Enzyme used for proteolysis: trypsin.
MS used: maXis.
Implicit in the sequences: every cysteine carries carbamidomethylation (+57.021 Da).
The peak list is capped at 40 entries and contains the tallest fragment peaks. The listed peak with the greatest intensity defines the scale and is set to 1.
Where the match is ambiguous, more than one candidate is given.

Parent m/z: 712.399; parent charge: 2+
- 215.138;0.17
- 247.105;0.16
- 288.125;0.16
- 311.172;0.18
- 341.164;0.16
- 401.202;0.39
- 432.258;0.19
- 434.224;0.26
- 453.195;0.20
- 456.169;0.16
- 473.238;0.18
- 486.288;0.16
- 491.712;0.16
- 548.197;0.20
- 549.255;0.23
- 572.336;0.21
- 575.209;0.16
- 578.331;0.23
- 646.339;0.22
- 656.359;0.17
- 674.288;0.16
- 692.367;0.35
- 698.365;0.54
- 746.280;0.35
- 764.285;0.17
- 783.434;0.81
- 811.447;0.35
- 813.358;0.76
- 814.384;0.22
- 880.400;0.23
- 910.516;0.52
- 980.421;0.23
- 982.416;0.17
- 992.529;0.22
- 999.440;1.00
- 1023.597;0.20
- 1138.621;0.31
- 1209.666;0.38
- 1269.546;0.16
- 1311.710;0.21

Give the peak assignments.
432.258 [y3], 698.365 [y5], 811.447 [y6], 910.516 [y7], 1023.597 [y8], 1138.621 [y9], 1209.666 [y10], 215.138 [b2], 401.202 [b4], 992.529 [b9]

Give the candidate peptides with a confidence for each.
- ITADIVLHEVWK - confident

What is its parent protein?
Pentatricopeptide repeat-containing protein At3g61520, mitochondrial (At3g61520, Q9M316), residues 223 to 234; number of other genes with the same peptide: 10.